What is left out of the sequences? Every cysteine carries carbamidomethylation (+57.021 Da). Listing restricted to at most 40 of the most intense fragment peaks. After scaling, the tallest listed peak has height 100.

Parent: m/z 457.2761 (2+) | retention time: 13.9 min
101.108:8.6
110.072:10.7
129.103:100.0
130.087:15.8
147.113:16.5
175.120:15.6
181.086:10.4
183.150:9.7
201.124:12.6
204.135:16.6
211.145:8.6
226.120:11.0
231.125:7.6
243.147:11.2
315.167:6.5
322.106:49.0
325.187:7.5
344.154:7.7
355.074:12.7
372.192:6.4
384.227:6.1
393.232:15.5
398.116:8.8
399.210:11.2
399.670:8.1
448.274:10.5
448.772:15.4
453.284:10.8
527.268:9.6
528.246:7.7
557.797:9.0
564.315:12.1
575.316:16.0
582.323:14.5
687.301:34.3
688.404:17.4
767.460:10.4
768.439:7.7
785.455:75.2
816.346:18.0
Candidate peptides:
* KPLNKEGK [high]
Modifications: none | Elemental formula: C40H72N12O12 | Calculated monoisotopic mass: 912.5393 Da | Precursor mass error: -1.8 ppm | Organism: Homo sapiens | Residues whose order the peaks leave open: K5-E6
Peak assignments:
129.10 y1-18
785.46 y7
688.40 y6
204.14 y2
147.11 y1
575.32 y5
130.09 y1-17
393.23 y7(2+)
448.77 p-17(2+)
582.32 internal PLNKE
453.28 b4
448.27 p-18(2+)
101.11 a1
325.19 internal PLN
315.17 y3-18
372.19 internal NKE
384.23 b7(2+)

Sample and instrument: The analysed material came from Homo sapiens. The sample: material: cell line; strain: IOSE397. Proteins were cut into peptides with trypsin. The method of fragmentation was HCD.